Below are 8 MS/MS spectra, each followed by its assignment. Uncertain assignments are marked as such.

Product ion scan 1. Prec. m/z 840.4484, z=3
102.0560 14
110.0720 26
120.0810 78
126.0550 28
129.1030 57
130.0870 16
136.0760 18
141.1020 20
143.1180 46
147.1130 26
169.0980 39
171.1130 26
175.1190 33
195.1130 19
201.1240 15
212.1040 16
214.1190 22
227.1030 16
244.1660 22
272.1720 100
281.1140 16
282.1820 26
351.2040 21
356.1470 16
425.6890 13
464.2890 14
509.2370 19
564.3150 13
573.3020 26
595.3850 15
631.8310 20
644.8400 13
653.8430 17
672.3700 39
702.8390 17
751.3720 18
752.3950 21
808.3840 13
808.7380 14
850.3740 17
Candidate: VNPALSIIIPPPPGGIDSQVTT[Phospho]PR
Assignment confidence: less likely, 35%
Alternative assignments: VNPALSIIIPPPPGGIDS[Phospho]QVTTPR [less likely, 15%]; VNPALSIIIPPPPGGIDSQVT[Phospho]TPR [less likely, 10%]
Interpreted peaks for the first candidate: 175.1190 (y1), 272.1720 (y2), 702.8390 (y13 2+), 214.1190 (b2), 850.3740 (y7-H2O), 425.6890 (y7-H2O 2+), 653.8430 (y13-H3PO4 2+), 564.3150 (b6-H2O), 212.1040 (int PGG), 282.1820 (int PAL), 595.3850 (int PALSII)

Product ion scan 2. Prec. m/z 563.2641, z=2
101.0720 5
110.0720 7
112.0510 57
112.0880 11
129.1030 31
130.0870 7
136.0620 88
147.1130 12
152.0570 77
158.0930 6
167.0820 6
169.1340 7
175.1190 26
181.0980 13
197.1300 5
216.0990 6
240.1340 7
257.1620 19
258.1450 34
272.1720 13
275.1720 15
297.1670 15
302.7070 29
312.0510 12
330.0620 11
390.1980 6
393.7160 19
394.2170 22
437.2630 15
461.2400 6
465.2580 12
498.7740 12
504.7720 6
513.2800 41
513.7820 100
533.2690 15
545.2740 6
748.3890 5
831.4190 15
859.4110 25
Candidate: VPT[Phospho]STVADQK
Assignment confidence: highly likely, 85%
Error: +1.9 ppm
Intensity explained: 20%
Protein: Coronin (crn, Q7RXM4)
Residues the ladder does not order: V1-P2, S4-V6
Interpreted peaks: 147.1130 (y1), 275.1720 (y2), 390.1980 (y3), 461.2400 (y4), 748.3890 (y7), 197.1300 (b2), 129.1030 (y1-H2O), 130.0870 (y1-NH3), 257.1620 (y2-H2O), 258.1450 (y2-NH3), 831.4190 (y8-H3PO4), 169.1340 (a2), 101.0720 (immonium Q)

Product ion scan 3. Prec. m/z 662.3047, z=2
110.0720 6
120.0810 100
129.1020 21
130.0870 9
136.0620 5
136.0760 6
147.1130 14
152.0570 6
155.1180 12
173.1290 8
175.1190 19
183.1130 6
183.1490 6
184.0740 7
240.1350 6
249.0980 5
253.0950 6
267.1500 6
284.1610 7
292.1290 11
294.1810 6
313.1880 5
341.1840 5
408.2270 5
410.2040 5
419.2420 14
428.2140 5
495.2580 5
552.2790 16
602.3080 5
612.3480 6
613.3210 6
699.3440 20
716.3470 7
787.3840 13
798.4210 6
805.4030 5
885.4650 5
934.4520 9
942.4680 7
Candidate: S[Phospho]LTGSVFGSGGFK
Assignment confidence: highly likely, 85%
Alternative assignments: SLT[Phospho]GSVFGSGGFK [less likely, 15%]
Error: +3.1 ppm
Intensity explained: 61%
Protein: TRAPP complex protein TRS85 (NCU05213, Q7S9C1)
Residues the ladder does not order: S1-T3, G4-S5
Interpreted peaks for the first candidate: 147.1130 (y1), 294.1810 (y2), 408.2270 (y4), 495.2580 (y5), 552.2790 (y6), 699.3440 (y7), 798.4210 (y8), 942.4680 (y10), 129.1020 (y1-H2O), 130.0870 (y1-NH3), 183.1130 (b2-H3PO4), 284.1610 (b3-H3PO4), 341.1840 (b4-H3PO4), 428.2140 (b5-H3PO4), 253.0950 (a2), 613.3210 (p-H3PO4 2+), 292.1290 (int FGS), 120.0810 (immonium F)

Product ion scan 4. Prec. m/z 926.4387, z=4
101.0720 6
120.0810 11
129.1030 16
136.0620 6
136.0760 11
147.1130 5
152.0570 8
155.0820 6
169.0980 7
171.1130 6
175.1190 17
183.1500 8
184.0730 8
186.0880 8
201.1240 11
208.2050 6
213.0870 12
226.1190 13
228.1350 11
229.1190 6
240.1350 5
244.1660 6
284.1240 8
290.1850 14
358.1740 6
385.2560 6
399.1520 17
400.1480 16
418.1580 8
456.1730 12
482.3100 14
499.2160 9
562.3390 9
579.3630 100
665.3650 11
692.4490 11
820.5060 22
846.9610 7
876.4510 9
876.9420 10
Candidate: DSNTVGFAEQKPNNDS[Phospho]STSLAAPDADGLGALPPPIR
Assignment confidence: less likely, 15%
Alternative assignments: DSNTVGFAEQKPNNDSSTS[Phospho]LAAPDADGLGALPPPIR [less likely, 15%]; DSNTVGFAEQKPNNDSS[Phospho]TSLAAPDADGLGALPPPIR [less likely, 15%]; DSNTVGFAEQKPNNDSST[Phospho]SLAAPDADGLGALPPPIR [less likely, 10%]
Interpreted peaks for the first candidate: 175.1190 (y1), 385.2560 (y3), 482.3100 (y4), 579.3630 (y5), 290.1850 (y5 2+), 692.4490 (y6), 820.5060 (y8), 418.1580 (b4), 562.3390 (y5-NH3), 400.1480 (b4-H2O), 499.2160 (b5-H2O), 169.0980 (int AP), 171.1130 (int GL), 201.1240 (int TV), 213.0870 (int PD), 228.1350 (int GLG), 240.1350 (int AAP), 284.1240 (int APD), 399.1520 (int PDAD), 456.1730 (int PDADG), 101.0720 (immonium Q), 120.0810 (immonium F)

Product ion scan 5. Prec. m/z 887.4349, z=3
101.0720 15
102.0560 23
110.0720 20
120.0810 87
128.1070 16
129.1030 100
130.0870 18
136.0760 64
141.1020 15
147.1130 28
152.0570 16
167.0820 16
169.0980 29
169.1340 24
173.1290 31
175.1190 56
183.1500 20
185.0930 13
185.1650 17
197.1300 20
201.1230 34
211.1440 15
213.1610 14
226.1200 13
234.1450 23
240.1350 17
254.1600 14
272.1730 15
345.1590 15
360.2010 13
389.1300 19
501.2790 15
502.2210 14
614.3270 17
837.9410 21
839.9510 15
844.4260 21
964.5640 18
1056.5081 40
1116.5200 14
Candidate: VTGDDIIIGKTS[Phospho]PINPDNQELGQR
Assignment confidence: about even, 50%
Alternative assignments: VTGDDIIIGKT[Phospho]SPINPDNQELGQR [less likely, 5%]
Interpreted peaks for the first candidate: 175.1190 (y1), 360.2010 (y3), 844.4260 (y7), 1056.5081 (y9), 201.1230 (b2), 240.1350 (b3-H2O), 173.1290 (a2), 389.1300 (int TGDD), 101.0720 (immonium Q), 102.0560 (immonium E)

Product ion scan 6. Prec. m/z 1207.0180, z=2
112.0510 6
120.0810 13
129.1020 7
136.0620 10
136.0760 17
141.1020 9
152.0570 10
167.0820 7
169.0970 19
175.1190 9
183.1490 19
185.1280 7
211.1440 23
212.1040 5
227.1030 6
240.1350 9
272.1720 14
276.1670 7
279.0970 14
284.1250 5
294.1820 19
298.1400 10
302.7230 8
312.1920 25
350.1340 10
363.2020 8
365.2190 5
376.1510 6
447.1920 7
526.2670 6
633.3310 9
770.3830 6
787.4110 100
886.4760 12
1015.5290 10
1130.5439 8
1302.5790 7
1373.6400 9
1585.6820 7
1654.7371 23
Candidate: YDAPLTPS[Phospho]DAGDDEVPGPTYPR
Assignment confidence: more likely than not, 80%
Alternative assignments: YDAPLT[Phospho]PSDAGDDEVPGPTYPR [less likely, 20%]
Protein: Sorting nexin-41 (vsp-6, Q7SB54)
Interpreted peaks for the first candidate: 175.1190 (y1), 272.1720 (y2), 633.3310 (y5), 787.4110 (y7), 886.4760 (y8), 1015.5290 (y9), 1130.5439 (y10), 1302.5790 (y12), 1373.6400 (y13), 279.0970 (b2), 350.1340 (b3), 447.1920 (b4), 770.3830 (y7-NH3), 1654.7371 (y16-H3PO4), 141.1020 (int AP-CO), 169.0970 (int AP), 183.1490 (int PL-CO), 211.1440 (int PL), 284.1250 (int DAP), 294.1820 (int PLT-H2O), 312.1920 (int PLT), 136.0760 (immonium Y)

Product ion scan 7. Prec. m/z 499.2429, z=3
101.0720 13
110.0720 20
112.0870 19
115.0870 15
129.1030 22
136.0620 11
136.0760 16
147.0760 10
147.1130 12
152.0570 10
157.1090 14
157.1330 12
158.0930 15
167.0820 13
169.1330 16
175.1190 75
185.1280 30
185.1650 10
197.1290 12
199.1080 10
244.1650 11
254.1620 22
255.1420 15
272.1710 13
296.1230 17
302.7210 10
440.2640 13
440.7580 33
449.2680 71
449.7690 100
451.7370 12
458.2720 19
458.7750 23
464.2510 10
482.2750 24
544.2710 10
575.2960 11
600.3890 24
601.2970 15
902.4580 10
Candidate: SSS[Phospho]PESLQSIRPK
Assignment confidence: about even, 50%
Alternative assignments: SS[Phospho]SPESLQSIRPK [less likely, 20%]; S[Phospho]SSPESLQSIRPK [less likely, 15%]; SSSPES[Phospho]LQSIRPK [less likely, 5%]
Protein: Clockswitch protein CSW-1 (crf10-1, Q7S159)
Interpreted peaks for the first candidate: 147.1130 (y1), 244.1650 (y2), 600.3890 (y5), 129.1030 (y1-H2O), 147.0760 (a2), 101.0720 (immonium Q), 112.0870 (immonium R-NH3)

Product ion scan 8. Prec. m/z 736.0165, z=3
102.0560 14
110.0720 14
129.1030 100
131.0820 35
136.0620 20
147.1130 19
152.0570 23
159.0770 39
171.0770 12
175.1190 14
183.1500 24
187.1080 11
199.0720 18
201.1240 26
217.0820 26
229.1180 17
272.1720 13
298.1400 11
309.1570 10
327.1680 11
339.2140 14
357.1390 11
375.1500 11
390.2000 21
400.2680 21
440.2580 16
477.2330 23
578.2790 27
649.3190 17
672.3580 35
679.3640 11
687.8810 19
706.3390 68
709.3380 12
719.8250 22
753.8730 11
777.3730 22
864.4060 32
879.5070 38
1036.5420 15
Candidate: SATDVSTAPTQTS[Phospho]PPGLDKPR
Assignment confidence: about even, 60%
Alternative assignments: SATDVSTAPTQT[Phospho]SPPGLDKPR [less likely, 10%]; SATDVS[Phospho]TAPTQTSPPGLDKPR [less likely, 10%]; SATDVSTAPT[Phospho]QTSPPGLDKPR [less likely, 5%]
Interpreted peaks for the first candidate: 175.1190 (y1), 272.1720 (y2), 400.2680 (y3), 879.5070 (y8), 440.2580 (y8 2+), 159.0770 (b2), 375.1500 (b4), 357.1390 (b4-H2O), 131.0820 (a2), 309.1570 (int PTQ-H2O), 327.1680 (int PTQ)

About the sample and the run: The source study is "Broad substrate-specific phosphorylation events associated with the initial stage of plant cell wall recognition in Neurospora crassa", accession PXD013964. Sample source (organism): Neurospora crassa. Proteins were proteolysed with trypsin. MS instrument: Q Exactive.